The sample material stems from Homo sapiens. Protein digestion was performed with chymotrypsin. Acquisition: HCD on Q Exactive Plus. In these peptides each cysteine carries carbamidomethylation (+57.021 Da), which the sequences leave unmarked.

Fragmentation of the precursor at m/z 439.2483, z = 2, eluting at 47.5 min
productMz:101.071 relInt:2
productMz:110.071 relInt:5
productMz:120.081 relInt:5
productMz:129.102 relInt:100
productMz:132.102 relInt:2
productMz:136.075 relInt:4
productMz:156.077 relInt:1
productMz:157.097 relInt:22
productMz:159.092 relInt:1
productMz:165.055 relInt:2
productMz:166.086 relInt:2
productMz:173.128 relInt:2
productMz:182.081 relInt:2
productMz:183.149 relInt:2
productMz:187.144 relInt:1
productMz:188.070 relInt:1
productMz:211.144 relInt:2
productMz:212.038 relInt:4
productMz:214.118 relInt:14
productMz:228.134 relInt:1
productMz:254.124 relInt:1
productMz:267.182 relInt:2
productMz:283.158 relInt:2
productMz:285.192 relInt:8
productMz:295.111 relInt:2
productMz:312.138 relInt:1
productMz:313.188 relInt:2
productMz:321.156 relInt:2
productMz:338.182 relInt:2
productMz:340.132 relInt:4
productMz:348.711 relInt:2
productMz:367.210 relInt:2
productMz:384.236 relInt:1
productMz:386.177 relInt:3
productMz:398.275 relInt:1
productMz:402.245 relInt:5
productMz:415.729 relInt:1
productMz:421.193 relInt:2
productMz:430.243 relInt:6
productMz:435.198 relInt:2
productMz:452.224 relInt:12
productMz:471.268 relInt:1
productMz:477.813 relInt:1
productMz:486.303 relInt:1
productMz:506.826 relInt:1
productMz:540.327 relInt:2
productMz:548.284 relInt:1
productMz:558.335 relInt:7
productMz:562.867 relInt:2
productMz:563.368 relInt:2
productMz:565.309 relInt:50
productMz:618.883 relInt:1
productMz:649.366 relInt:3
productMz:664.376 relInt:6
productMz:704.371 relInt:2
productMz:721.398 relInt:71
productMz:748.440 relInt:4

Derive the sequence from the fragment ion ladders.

Precursor record: m/z 439.2483 | charge 2+ | neutral mass 876.482 Da.

y ladder from the C-terminus, baseline water + proton = 19.018:
y1 182.081: +163.063 = Y
y2 338.182: +156.101 = R
y3 452.224: +114.042 = N
y4 565.309: +113.085 = L/I
y5 664.376: +99.067 = V
y6 721.398: +57.022 = G
Last y -> MH+ (whole peptide): 156.09 = tentatively R, or G + V, order unknown

Series: b; read from: N-terminus; start: a proton (1.007):
b ion 157.097: +156.090 = tentatively R, or G + V, order unknown
b ion 214.118: +57.021 = G
b ion 313.188: +99.070 = V

Combined: <gap 156.090>GVLNRY. These steps give only the mass of each gap. L is written for L/I.

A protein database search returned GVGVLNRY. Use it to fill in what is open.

Gap 156.090 -> GV (156.090)
Its calculated mass is 876.482 Da, and the precursor gives 876.482.

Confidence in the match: 99%
Fragment matches: 129.102 a2, 136.075 imm Y, 157.097 b2, 182.081 y1, 214.118 b3, 228.134 int(LN), 283.158 y4^2+, 285.192 a4, 313.188 b4, 321.156 y2-NH3, 338.182 y2, 348.711 b7^2+, 384.236 int(LNR), 430.243 parent-H2O^2+, 435.198 y3-NH3, 452.224 y3, 548.284 y4-NH3, 565.309 y4, 664.376 y5, 704.371 y6-NH3, 721.398 y6